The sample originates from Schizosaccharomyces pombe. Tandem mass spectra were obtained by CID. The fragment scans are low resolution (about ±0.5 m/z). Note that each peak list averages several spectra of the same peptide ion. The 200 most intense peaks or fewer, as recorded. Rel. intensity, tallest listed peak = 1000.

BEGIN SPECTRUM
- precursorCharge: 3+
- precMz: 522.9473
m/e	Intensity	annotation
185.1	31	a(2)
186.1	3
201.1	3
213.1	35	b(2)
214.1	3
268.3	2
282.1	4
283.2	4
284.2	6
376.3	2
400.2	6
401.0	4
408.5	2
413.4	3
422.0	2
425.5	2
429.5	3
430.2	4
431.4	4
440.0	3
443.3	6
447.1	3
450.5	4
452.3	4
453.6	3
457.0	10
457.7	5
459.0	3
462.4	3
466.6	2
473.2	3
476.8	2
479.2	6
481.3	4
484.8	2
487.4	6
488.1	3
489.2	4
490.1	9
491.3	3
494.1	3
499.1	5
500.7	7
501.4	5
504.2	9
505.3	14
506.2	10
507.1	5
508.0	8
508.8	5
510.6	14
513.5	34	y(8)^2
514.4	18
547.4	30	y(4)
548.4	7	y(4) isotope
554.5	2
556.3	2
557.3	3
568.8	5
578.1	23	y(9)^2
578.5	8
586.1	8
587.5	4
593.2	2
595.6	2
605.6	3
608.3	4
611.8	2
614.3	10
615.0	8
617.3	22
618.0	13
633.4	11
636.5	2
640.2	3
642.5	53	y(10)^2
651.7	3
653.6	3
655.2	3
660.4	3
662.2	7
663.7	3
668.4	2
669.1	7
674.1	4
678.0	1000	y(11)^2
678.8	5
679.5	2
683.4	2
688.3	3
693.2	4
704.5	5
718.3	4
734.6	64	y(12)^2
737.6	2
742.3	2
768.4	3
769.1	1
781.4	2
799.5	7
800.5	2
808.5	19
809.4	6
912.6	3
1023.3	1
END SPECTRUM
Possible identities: {"VLAEEIIHDPQFR": 0.99}
Modifications: none
Formula: C71H111N19O21
Calculated mass: 1565.8202 Da
Explained intensity: 73%
Backbone bonds with an ion: 6 of 12
Source protein: Transcription elongation factor spt6 (spt6, Q09915)
Residues whose order the peaks leave open: I6-D9, P10-R13